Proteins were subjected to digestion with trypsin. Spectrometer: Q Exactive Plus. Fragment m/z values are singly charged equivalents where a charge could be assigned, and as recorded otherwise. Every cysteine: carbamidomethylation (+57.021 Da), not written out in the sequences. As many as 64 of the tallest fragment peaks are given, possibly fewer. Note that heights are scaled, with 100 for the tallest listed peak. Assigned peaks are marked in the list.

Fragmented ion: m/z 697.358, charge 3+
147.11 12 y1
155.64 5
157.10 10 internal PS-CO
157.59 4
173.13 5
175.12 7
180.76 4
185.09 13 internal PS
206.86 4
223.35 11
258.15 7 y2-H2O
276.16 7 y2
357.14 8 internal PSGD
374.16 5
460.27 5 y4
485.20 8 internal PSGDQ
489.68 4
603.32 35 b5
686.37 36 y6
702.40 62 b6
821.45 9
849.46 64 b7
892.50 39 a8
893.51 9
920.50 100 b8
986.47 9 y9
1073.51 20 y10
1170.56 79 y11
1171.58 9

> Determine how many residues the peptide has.
19 residues.

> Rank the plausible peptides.
FRLADVFAPSGDQPEAIEK - 0.99